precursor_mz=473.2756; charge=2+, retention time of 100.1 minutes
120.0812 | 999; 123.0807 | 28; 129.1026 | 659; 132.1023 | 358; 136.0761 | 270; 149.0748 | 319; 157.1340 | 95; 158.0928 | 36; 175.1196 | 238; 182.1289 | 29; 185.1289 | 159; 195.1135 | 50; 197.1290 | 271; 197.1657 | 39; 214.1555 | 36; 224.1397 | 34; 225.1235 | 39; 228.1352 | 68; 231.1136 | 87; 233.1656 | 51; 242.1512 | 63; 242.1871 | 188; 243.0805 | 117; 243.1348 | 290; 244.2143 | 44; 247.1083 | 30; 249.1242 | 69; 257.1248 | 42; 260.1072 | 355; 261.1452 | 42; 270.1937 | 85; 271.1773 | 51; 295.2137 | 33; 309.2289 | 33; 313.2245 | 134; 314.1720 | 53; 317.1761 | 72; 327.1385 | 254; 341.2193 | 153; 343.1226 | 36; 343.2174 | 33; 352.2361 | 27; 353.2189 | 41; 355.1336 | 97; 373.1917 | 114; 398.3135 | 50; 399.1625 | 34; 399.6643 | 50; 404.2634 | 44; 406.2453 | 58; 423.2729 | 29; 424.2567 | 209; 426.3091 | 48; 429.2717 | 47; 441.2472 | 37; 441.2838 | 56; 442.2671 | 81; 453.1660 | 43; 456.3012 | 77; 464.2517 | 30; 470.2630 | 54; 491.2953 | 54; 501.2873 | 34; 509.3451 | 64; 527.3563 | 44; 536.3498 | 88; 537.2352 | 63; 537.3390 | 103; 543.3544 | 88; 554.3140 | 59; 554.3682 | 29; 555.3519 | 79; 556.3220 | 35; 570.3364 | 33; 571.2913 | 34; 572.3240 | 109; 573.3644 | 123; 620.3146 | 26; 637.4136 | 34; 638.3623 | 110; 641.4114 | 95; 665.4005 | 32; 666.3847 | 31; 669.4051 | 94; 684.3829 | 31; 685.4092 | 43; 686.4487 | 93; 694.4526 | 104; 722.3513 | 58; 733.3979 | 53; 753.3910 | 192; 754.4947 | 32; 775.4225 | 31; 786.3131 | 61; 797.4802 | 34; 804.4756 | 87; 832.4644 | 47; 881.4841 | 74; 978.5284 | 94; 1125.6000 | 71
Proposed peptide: MQLKALEI
P(correct): 99%
Mods: none | Elemental formula: C42H76N10O12S | Monoisotopic mass: 944.5365 Da | Precursor error: +0.2 ppm | Explained intensity: 19% | Backbone bonds with an ion: 6 of 7 | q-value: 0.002 | Neutral mass: 944.537 Da | Residues the ladder does not order: M1-Q2
What each peak is:
m/z 132.10: y1
m/z 243.08: b2-17
m/z 243.13: y2-18
m/z 260.11: b2
m/z 261.15: y2
m/z 373.19: b3
m/z 501.29: b4
m/z 554.31: b5-18
m/z 555.35: y5-18
m/z 572.32: b5
m/z 573.36: y5
m/z 685.41: b6
m/z 686.45: y6
m/z 797.48: y7-17

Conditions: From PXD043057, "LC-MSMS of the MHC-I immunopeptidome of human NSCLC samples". Sample organism: Homo sapiens. Sample conditions: material: lung tumor tissue; clinical group: non-small cell lung carcinoma; extract: MHC class I immunoprecipitation (W6/32), eluted peptides. No enzymatic digestion preceded the measurement of these peptides. Acquired on orbitrap.